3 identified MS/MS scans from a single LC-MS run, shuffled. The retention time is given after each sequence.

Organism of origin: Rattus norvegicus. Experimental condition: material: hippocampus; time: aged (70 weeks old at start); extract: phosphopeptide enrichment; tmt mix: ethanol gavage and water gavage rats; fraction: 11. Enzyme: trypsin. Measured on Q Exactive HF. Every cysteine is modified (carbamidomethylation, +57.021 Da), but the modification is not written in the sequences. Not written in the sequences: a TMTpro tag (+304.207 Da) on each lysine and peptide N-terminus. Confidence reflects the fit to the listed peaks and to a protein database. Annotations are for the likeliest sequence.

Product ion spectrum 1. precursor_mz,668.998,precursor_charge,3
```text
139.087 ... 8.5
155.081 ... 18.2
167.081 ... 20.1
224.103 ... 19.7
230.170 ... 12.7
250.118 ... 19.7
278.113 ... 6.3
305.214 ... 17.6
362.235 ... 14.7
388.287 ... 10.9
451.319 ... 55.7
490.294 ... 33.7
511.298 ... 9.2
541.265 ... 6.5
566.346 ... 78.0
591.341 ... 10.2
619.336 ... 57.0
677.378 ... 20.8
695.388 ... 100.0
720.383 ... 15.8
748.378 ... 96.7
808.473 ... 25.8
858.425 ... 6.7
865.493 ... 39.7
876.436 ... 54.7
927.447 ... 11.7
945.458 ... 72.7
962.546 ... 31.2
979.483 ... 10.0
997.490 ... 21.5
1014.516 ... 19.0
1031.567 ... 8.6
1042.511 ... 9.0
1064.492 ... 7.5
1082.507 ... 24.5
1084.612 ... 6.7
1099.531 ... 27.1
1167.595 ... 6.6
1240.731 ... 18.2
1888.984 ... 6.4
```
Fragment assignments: 451.319 [y1], 566.346 [y2], 695.388 [y3], 808.473 [y4], 865.493 [y5], 962.546 [y6], 362.235 [b1], 490.294 [b2], 619.336 [b3], 748.378 [b4], 876.436 [b5], 677.378 [y3-H2O], 1031.567 [y7-H3PO4], 858.425 [b5-H2O], 945.458 [b6-H3PO4], 1042.511 [b7-H3PO4], 1099.531 [b8-H3PO4], 591.341 [a3], 720.383 [a4], 155.081 [PG internal], 305.214 [cleaved tag]
Top hit: GQEEQS(+79.97)PGLEDK, high, 99%
Recorded at 60.7 min

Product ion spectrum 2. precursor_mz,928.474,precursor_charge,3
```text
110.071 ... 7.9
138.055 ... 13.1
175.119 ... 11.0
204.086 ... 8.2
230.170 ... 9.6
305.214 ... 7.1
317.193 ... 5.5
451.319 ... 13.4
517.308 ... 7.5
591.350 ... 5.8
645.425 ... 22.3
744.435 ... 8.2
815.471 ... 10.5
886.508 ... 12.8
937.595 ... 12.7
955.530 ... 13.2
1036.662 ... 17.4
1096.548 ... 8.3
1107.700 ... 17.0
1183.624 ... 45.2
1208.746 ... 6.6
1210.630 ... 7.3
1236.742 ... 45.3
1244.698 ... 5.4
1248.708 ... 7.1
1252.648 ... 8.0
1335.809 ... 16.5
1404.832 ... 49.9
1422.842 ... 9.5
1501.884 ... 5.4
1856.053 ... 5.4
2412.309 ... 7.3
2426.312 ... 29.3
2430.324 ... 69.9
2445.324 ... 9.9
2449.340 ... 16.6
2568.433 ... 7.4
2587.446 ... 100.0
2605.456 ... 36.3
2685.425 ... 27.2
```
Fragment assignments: 175.119 [y1], 317.193 [y3], 517.308 [y5], 744.435 [y7], 815.471 [y8], 886.508 [y9], 937.595 [b3], 1036.662 [b4], 1107.700 [b5], 1236.742 [b6], 1335.809 [b7], 955.530 [y10-H3PO4], 1183.624 [y12-H3PO4], 1404.832 [b8-H3PO4], 1501.884 [b9-H3PO4], 1208.746 [a6], 305.214 [cleaved tag]
Top hit: AKEVAEVS(+79.97)PMS(+79.97)AANISIAAR, high, 99%
Recorded at 100.3 min

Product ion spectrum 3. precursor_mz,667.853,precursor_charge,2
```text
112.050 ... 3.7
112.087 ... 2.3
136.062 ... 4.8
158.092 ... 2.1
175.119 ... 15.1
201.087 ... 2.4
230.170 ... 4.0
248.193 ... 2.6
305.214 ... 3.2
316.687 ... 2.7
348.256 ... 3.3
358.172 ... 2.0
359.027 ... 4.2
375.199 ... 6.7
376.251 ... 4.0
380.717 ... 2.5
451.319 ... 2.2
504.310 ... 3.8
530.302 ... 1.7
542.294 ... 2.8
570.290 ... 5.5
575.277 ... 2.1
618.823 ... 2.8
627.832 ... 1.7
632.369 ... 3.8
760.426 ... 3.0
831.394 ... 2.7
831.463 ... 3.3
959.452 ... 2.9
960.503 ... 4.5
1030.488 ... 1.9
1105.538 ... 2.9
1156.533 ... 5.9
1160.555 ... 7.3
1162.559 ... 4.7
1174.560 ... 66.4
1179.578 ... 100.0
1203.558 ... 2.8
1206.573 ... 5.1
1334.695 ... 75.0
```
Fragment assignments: 175.119 [y1], 375.199 [y3], 575.277 [y5], 831.394 [y7], 959.452 [y8], 376.251 [b1], 504.310 [b2], 632.369 [b3], 760.426 [b4], 831.463 [b5], 960.503 [b6], 158.092 [y1-NH3], 358.172 [y3-NH3], 348.256 [a1], 1334.695 [prec], 112.087 [immonium R-NH3], 305.214 [cleaved tag]
Top hit: AQQQAEAER, high, 99%
Recorded at 20.6 min